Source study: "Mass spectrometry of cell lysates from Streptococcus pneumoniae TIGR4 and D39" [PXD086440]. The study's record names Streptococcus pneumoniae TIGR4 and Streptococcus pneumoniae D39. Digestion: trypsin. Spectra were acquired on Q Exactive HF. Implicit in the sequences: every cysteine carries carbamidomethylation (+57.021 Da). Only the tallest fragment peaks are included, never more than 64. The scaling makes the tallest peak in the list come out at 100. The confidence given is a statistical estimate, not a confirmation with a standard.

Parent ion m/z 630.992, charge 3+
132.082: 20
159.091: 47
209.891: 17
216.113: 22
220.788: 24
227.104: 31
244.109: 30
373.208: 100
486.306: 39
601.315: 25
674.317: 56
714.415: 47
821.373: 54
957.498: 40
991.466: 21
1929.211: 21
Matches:
* KGTGAGSDFLGWLDLPEK (confidence 0.90)
Modified residues: none
Protein: Glucose-6-phosphate isomerase (pgi, Q04IA2)
Organism: Streptococcus pneumoniae
Measured neutral mass: 1889.954 Da
Order not shown by the fragments: K1-D8, D14-L15, P16-K18
Peaks accounted for:
y3: 373.208
y5: 601.315
y6: 714.415
y8: 957.498
b8: 674.317
b9: 821.373
b11: 991.466
internal-GW-CO: 216.113
internal-GW: 244.109
imm W: 159.091